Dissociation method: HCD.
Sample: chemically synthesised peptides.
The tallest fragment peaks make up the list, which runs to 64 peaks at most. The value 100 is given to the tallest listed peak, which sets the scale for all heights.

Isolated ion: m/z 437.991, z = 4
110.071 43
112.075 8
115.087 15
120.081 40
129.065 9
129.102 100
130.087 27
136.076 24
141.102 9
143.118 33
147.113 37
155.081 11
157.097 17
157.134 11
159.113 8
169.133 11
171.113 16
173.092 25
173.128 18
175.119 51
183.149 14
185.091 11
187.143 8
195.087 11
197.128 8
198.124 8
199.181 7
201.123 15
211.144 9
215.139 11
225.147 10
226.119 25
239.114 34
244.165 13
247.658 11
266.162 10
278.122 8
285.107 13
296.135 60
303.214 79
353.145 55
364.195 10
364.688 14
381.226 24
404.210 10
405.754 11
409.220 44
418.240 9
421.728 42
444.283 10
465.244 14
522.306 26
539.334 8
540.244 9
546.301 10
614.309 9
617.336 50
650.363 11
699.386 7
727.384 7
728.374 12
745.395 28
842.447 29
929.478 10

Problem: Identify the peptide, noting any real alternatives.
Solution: THGLLQAVSPQAQDKR
Estimated probability: 0.99

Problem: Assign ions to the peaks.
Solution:
* 110.07 = immonium H
* 143.12 = int GL-CO
* 157.10 = int SP-CO
* 171.11 = int GL
* 175.12 = y1
* 185.09 = int SP
* 195.09 = int HG
* 198.12 = int PQ-CO
* 226.12 = int PQ
* 239.11 = b2
* 278.12 = b3-H2O
* 296.14 = b3
* 303.21 = y2
* 364.20 = y6-H2O²⁺
* 364.69 = y6-NH3²⁺
* 381.23 = a4
* 409.22 = b4
* 418.24 = y3
* 421.73 = y7²⁺
* 465.24 = y8²⁺
* 522.31 = b5
* 540.24 = int PQAQD
* 546.30 = y4
* 617.34 = y5
* 650.36 = b6
* 727.38 = y6-H2O
* 728.37 = y6-NH3
* 745.40 = y6
* 842.45 = y7
* 929.48 = y8